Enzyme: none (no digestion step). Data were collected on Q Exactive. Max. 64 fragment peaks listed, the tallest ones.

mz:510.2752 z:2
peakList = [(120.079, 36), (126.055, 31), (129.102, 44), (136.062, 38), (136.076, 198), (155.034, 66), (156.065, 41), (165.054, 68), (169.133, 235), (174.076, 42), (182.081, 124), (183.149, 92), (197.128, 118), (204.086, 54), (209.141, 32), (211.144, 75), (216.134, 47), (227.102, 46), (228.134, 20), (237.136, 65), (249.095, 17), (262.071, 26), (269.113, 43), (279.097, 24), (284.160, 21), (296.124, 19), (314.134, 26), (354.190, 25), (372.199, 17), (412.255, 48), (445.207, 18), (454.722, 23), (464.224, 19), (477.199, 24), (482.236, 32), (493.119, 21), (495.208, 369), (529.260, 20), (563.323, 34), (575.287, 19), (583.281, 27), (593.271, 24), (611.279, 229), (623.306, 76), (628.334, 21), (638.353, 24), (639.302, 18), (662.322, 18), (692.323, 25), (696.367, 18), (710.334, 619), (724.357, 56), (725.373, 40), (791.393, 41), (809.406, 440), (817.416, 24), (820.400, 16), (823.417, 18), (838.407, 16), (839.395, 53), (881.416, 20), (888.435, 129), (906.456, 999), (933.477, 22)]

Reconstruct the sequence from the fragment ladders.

The 2+ precursor ion, m/z 510.2752, has neutral mass 1018.536 Da.

Stepping through the y ions from the C-terminus, beginning from water plus a proton (19.018):
y1 182.081: +163.063 = Y
y2 269.113: +87.032 = S
y4 495.208: +226.095 = a gap, perhaps E + P
y5 623.306: +128.098 = K
y6 710.334: +87.028 = S
y7 809.406: +99.072 = V
y8 906.456: +97.050 = P
Beyond the last y ion, up to the whole peptide (MH+): 113.09 = L/I

So far the sequence reads LPVSK[gap 226.095]SY, with masses in place of the unread parts. Mass does not tell L from I, so L stands for either.

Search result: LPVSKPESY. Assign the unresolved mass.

Gap 226.095 -> PE (226.095)
Calculated mass 1018.534 Da; observed 1018.536 Da.

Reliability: confident
Marked peaks:
m/z 182.081: y1
m/z 269.113: y2
m/z 495.208: y4
m/z 623.306: y5
m/z 710.334: y6
m/z 809.406: y7
m/z 906.456: y8
m/z 211.144: b2
m/z 477.199: y4-H2O
m/z 692.323: y6-H2O
m/z 791.393: y7-H2O
m/z 183.149: a2
m/z 169.133: internal PV-CO
m/z 197.128: internal PV
m/z 216.134: internal SK
m/z 227.102: internal PE
m/z 284.160: internal PVS
m/z 296.124: internal PES-H2O
m/z 314.134: internal PES
m/z 412.255: internal PVSK
m/z 638.353: internal PVSKPE
m/z 136.076: imm(Y)